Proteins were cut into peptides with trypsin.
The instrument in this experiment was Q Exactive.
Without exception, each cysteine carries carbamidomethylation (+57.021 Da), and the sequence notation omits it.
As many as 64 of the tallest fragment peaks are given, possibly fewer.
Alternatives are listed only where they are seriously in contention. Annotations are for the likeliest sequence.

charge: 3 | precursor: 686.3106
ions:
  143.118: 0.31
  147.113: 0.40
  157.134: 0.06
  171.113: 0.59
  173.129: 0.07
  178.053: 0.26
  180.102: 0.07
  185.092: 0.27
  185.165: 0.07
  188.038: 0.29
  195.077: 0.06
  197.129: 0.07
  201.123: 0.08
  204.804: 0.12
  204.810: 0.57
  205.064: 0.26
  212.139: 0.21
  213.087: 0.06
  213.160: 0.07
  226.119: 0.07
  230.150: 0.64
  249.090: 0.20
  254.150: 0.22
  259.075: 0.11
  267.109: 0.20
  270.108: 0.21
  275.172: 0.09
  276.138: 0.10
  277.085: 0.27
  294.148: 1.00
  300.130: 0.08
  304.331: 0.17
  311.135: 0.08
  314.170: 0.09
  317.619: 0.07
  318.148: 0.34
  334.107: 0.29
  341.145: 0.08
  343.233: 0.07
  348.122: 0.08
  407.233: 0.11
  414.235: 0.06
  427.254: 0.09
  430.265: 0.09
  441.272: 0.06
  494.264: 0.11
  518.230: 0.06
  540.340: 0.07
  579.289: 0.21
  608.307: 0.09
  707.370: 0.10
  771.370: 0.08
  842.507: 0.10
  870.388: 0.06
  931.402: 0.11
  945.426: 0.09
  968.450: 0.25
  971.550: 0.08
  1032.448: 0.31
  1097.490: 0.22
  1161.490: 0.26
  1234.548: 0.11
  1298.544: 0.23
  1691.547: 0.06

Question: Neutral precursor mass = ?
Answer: 2055.910 Da, where the mass equals 3 times (m/z − 1.00728).

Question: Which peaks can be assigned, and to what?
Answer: 147.11 y1, 294.15 y2, 407.23 y3, 494.26 y4, 608.31 y5, 771.37 y6, 931.40 y7, 1032.45 y8, 1161.49 y9, 1298.54 y10, 171.11 b2, 518.23 b5, 230.15 y2-CH4SO, 276.14 y2-H2O, 343.23 y3-CH4SO, 430.27 y4-CH4SO, 707.37 y6-CH4SO, 968.45 y8-CH4SO, 1097.49 y9-CH4SO, 1234.55 y10-CH4SO, 143.12 a2, 348.12 internal-MES

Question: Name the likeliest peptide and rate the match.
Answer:
* LGMESAGIHETCYNSIM[Oxidation]K: 0.99

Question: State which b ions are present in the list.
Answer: b2 and b5.

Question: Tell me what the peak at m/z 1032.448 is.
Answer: The ion observed at m/z 1032.448 is y8. It represents the last 8 residues (TCYNSIMK), charge 1+.